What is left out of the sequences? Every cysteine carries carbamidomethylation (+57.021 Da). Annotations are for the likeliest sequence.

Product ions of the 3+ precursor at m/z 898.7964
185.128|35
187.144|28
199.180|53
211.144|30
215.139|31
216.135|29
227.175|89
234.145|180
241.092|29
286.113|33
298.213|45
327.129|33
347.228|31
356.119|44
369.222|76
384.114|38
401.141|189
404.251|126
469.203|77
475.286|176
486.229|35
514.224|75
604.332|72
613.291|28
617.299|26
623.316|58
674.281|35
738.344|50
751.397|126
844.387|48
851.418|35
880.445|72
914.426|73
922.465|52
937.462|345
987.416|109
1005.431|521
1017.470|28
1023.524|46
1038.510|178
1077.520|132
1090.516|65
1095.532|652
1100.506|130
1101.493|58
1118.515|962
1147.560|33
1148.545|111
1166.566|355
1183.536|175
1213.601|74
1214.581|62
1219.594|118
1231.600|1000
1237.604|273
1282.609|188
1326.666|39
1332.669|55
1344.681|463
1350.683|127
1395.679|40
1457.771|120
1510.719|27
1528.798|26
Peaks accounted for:
* 234.145 = y2 +SK
* 347.228 = y3 +I
* 404.251 = y4 +G
* 475.286 = y5 +A
* 604.332 = y6 +E
* 751.397 = y7 +F
* 880.445 = y8 +E
* 937.462 = y9 +G
* 1038.510 = y10 +T
* 1095.532 = y11 +G
* 1166.566 = y12 +A
* 1237.604 = y13 +A
* 1350.683 = y14 +I
* 215.139 = b2 +IT
* 1005.431 = b10
* 1118.515 = b11 +I
* 1231.600 = b12 +L
* 1344.681 = b13 +I
* 1457.771 = b14 +I
* 1528.798 = b15 +A
* 216.135 = y2-H2O
* 1077.520 = y11-H2O
* 1219.594 = y13-H2O
* 1332.669 = y14-H2O
* 987.416 = b10-H2O
* 1100.506 = b11-H2O
* 1101.493 = b11-NH3
* 1214.581 = b12-NH3
* 1326.666 = b13-H2O
* 187.144 = a2
* 1090.516 = a11
* 185.128 = int AI
* 199.180 = int IL-CO
* 227.175 = int IL
* 298.213 = int AIL
Proposed sequence: ITGTSQADCAILIIAAGTGEFEAGISK, probability 0.99
Chemical formula: C116H192N30O41S
Theoretical neutral mass: 2693.3582 Da
Precursor mass error: +3.4 ppm
Intensity explained: 79%
Backbone bonds with an ion: 17 of 26
Cleavage: one end was not made by the enzyme

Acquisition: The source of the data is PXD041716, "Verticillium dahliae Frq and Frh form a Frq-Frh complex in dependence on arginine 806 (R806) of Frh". This one is from Verticillium dahliae JR2. Conditions of this sample: strain: JR2; material: mycelium; medium: simulated xylem medium; time: 2 days; extract: GFP pull-down eluate. Protein cleavage by trypsin. Tandem mass spectra were obtained on Q Exactive HF. The software merged each recognised isotope cluster into one peak at charge 1.